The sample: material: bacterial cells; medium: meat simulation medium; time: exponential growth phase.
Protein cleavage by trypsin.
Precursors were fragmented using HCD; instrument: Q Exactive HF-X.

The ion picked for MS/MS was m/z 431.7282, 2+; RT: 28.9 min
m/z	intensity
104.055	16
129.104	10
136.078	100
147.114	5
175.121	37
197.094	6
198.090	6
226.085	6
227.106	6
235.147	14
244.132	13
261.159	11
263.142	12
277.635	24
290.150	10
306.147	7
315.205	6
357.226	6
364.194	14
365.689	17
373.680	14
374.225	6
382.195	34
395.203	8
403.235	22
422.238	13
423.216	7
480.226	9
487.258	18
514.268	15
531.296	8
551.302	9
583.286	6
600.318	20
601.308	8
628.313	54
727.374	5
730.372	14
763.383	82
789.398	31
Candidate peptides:
#1 VYS[-18.0106]QLDR | probable, 90%
Elemental formula: C38H59N11O12 | Monoisotopic mass: 861.4345 Da | Precursor error: +8.5 ppm | Backbone bonds with an ion: 6 of 6 | Order taken from the database: none
Assigned peaks:
136.08 imm. Y
175.12 y1+
198.09 int(S[-18.0106]Q)
235.15 a2+
263.14 b2+
290.15 y2+
373.68 y6-NH3++
382.20 y6++
403.24 y3+
423.22 prec-NH3++
514.27 y4-NH3+
531.30 y4+
583.29 y5-NH3+
600.32 y5+
763.38 y6+